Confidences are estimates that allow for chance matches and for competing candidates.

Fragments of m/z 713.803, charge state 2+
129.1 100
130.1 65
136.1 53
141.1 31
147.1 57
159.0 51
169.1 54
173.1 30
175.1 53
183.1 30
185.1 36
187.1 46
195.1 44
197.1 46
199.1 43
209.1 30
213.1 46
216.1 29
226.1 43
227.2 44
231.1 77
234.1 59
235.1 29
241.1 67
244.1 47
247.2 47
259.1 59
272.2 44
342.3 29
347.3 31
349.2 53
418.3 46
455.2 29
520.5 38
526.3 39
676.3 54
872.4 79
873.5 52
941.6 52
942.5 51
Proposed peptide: EEEPS[Phospho]VEEALSK
Match probability: 99%
PTMs: phosphorylation on S5; Chemical formula: C56H92N13O28P; Theoretical neutral mass: 1425.5912 Da; From protein: Beta-adducin (Add2, Q9QYB8); Organism: Mus musculus; Measured neutral mass: 1425.591 Da; Residues the ladder does not order: P4-V6
Fragment matches: y1-18 (129.1), a2 (231.1), b2-18 (241.1), y2 (234.1), b2 (259.1), y1 (147.1), y6 (676.3), y9-98 (941.6), y4 (418.3), y9^2 (520.5), y3 (347.3), y2-18 (216.1)

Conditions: The specimen is from Mus musculus. Tandem mass spectra were obtained on Orbitrap Fusion Lumos. Fragment m/z values are accurate only to about 0.5.